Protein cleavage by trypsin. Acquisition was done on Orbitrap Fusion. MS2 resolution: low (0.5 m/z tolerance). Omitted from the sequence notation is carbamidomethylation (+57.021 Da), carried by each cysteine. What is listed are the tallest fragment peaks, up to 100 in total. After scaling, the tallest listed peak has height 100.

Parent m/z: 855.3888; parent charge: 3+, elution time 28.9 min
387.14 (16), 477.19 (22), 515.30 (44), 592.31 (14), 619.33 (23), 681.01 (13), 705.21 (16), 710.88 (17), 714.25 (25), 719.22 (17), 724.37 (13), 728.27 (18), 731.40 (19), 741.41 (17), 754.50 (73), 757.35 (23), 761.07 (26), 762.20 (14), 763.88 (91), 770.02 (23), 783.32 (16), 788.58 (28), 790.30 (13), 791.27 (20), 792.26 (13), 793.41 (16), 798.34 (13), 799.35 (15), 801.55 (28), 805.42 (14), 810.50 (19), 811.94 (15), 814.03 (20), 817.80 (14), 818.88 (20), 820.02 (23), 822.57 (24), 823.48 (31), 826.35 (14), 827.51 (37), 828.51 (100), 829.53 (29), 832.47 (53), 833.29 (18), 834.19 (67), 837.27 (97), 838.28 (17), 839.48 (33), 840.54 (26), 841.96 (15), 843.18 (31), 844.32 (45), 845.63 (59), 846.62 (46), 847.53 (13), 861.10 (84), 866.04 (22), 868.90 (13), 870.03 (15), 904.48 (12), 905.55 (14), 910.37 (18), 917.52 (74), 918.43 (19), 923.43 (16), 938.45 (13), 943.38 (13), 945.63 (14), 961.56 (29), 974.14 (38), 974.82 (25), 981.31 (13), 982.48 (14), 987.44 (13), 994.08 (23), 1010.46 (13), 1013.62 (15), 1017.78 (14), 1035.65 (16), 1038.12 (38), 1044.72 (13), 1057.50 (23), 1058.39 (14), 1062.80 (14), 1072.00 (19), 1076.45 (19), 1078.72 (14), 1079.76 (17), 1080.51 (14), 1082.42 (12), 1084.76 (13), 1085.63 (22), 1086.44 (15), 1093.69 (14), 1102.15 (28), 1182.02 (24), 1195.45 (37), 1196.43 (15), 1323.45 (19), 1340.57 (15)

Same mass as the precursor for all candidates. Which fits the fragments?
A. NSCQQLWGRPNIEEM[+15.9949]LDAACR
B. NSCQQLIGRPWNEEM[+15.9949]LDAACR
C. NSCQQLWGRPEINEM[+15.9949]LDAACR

The answer is B. Matches (b and y ions) = 16 for A, 22 for B and 15 for C.

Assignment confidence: 98%
Fragment ions: 477.19 (y4+) | 592.31 (y5+) | 705.21 (y6+) | 731.40 (b6+) | 754.50 (y12++) | 826.35 (b7-H2O+) | 832.47 (y13++) | 844.32 (b7+) | 861.10 (y14++) | 917.52 (y15++) | 974.14 (y16++) | 981.31 (y8+) | 1038.12 (y17++) | 1044.72 (b17++) | 1057.50 (b9+) | 1058.39 (b9+ isotope) | 1102.15 (y18++) | 1182.02 (y19++) | 1195.45 (b20++) | 1340.57 (b11+)